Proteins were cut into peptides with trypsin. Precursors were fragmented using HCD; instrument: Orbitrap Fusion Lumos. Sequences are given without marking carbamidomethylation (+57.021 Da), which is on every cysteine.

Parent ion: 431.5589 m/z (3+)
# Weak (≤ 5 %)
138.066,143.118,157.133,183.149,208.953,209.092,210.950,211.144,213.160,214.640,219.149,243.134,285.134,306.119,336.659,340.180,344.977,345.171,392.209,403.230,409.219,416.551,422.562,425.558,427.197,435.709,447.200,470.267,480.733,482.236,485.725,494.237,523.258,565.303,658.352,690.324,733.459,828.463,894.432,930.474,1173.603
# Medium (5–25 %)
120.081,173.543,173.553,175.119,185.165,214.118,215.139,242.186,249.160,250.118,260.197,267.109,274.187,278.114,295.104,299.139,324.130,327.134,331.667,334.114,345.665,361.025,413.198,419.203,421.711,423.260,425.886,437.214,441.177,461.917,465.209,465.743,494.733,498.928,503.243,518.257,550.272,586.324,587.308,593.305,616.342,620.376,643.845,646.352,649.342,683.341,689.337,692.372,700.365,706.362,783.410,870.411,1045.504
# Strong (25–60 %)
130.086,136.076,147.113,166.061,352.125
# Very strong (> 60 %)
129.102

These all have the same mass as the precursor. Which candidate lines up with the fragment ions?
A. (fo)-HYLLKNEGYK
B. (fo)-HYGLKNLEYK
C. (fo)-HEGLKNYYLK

C fits best. Matching the b and y ions to the spectrum gives 2 for A, 3 for B and 13 for C.

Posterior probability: 90%
Assignments: 129.102 (y1-H2O), 352.125 (b3), 136.076 (Imm-Y), 147.113 (y1), 130.086 (y1-NH3), 166.061 (b1), 260.197 (y2), 437.214 (a4), 700.365 (y5), 423.260 (y3), 295.104 (b2), 586.324 (y4), 441.177 (int NYY), 465.209 (b4), 267.109 (a2), 327.134 (int YY), 278.114 (int NY), 299.139 (int YY-CO), 334.114 (b3-H2O), 250.118 (int NY-CO), 345.665 (b6-NH3²⁺), 242.186 (y2-H2O), 324.130 (a3), 870.411 (b7), 593.305 (b5), 683.341 (y5-NH3), 425.886 (precursor-NH3³⁺), 689.337 (b6-H2O), 138.066 (a1), 427.197 (b7-NH3²⁺), 345.171 (b6-H2O²⁺), 447.200 (b4-H2O), 828.463 (y6), 435.709 (b7²⁺), 690.324 (b6-NH3), 425.558 (precursor-H2O³⁺)